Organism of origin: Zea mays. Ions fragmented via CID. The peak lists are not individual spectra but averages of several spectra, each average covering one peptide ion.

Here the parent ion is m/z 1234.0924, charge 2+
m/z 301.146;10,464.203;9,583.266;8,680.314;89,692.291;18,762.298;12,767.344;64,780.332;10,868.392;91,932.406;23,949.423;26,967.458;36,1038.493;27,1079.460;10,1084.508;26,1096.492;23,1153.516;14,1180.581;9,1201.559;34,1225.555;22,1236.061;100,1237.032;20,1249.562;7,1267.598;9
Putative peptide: NSVYNNSGLFGIYAVTSPDFSSK [confident, 99%]
Modified residues: none
Formula: C111H163N27O37
Theoretical neutral mass: 2466.1703 Da
Stretches of unproven order: N1-V3, S7-L9, D19-K23
Marked peaks: {"301.146": "b3", "464.203": "b4", "583.266": "y5", "680.314": "y6", "692.291": "b6", "762.298": "b7-NH3", "767.344": "y7", "868.392": "y8", "932.406": "b9-NH3", "949.423": "b9", "967.458": "y9", "1038.493": "y10", "1079.460": "b10-NH3", "1096.492": "b10", "1153.516": "b11", "1201.559": "y11", "1225.555": "p-NH3^2", "1249.562": "b12-NH3"}